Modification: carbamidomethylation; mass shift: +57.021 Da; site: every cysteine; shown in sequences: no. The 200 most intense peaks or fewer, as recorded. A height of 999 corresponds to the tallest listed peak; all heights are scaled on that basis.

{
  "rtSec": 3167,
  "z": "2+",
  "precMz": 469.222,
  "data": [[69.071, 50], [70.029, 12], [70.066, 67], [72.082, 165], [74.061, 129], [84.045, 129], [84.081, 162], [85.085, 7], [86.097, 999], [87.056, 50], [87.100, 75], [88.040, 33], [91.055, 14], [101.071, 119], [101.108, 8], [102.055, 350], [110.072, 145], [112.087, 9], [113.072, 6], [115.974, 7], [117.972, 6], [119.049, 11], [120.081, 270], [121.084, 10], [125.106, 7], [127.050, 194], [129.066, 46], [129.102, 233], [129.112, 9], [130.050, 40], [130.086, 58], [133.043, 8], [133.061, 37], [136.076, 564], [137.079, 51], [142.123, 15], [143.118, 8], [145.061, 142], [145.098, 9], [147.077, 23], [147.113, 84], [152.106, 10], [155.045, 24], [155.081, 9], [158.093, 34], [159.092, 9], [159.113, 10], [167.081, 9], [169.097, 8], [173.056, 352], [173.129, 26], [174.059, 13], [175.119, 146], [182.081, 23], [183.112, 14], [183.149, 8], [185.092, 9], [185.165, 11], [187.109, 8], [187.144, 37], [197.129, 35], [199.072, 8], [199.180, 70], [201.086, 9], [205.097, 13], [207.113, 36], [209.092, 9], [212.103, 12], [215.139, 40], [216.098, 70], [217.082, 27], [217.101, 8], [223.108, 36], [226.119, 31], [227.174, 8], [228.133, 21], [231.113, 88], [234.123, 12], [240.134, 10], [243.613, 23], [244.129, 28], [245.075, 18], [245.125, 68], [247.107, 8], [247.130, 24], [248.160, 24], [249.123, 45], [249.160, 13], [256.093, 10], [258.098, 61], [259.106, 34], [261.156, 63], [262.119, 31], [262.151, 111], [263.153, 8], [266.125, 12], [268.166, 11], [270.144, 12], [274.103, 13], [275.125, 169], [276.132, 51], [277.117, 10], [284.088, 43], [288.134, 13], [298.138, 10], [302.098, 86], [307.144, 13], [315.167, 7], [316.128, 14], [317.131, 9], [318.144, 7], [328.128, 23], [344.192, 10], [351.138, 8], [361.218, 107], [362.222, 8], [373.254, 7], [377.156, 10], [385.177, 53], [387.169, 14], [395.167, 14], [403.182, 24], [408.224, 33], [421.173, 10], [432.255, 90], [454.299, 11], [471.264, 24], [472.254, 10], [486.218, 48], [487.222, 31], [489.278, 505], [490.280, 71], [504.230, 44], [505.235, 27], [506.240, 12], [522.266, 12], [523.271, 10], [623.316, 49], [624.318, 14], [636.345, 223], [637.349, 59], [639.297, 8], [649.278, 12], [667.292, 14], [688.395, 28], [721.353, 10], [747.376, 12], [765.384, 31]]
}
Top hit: GDEFGAVSR
P(correct): 99%
Mods: none; Backbone bonds with an ion: 7 of 8; Measured neutral mass: 936.429 Da; Order not shown by the fragments: G1-D2
Identified fragments: 72.082 = Imm-V, 84.045 = Imm-E-H2O, 88.040 = Imm-D, 102.055 = Imm-E, 112.087 = Imm-R-NH3, 120.081 = Imm-F, 121.084 = Imm-F isotope, 129.112 = Imm-R, 145.061 = a2, 155.045 = b2-H2O, 158.093 = y1-NH3, 173.056 = b2, 174.059 = b2 isotope, 175.119 = y1, 228.133 = int(GAV), 245.125 = y2-NH3, 262.151 = y2, 263.153 = y2 isotope, 274.103 = a3, 276.132 = int(FGA), 284.088 = b3-H2O, 302.098 = b3, 315.167 = int(GAVS), 344.192 = y3-NH3, 361.218 = y3, 362.222 = y3 isotope, 432.255 = y4, 471.264 = y5-H2O, 472.254 = y5-NH3, 489.278 = y5, 490.280 = y5 isotope, 636.345 = y6, 637.349 = y6 isotope, 747.376 = y7-H2O, 765.384 = y7

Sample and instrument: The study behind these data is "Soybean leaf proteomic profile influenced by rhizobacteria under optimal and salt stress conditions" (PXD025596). The biological source of the sample is Glycine max. The sample: material: leaf; setting: growth chamber, vermiculite; time: 28 days after planting. The digesting enzyme was trypsin. What were the spectra measured on? Q Exactive HF.